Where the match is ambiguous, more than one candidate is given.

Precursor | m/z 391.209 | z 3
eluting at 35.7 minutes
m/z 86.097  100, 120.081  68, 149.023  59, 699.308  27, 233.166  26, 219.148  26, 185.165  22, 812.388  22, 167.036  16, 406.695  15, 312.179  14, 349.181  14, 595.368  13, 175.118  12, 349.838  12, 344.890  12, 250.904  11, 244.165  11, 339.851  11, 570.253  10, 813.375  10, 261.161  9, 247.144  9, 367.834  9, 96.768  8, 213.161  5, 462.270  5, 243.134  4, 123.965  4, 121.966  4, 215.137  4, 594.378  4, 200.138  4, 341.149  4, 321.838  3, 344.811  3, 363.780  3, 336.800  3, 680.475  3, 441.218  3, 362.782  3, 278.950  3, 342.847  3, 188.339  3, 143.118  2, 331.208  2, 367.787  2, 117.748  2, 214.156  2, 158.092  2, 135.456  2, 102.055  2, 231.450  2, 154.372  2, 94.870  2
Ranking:
1. LFVLEEEHR, confident
Mods: none
Share of listed intensity explained: 60%
Backbone bonds with an ion: 7 of 8
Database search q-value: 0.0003
From protein: Formimidoyltransferase-cyclodeaminase (Ftcd, O88618)
Stretches of unproven order: L1-F2
What each peak is: imm(L/I) at 86.10; imm(E) at 102.06; imm(F) at 120.08; y1-NH3 at 158.09; y1 at 175.12; internal-VL-CO at 185.17; internal-VL at 213.16; internal-LE-CO at 215.14; internal-FV-CO at 219.15; a2 at 233.17; internal-LE at 243.13; internal-FV at 247.14; b2 at 261.16; y2 at 312.18; y5-H2O(2+) at 341.15; y6(2+) at 406.70; y3 at 441.22; y4 at 570.25; y5 at 699.31; y6 at 812.39

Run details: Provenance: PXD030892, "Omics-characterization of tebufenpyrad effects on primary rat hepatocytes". Sample species: Rattus norvegicus. Experimental condition: treatment: vehicle (DMSO); dose: 0 µM (1% DMSO); time: 24 h. Peptides were produced with trypsin as the protease. What were the spectra measured on? Q Exactive.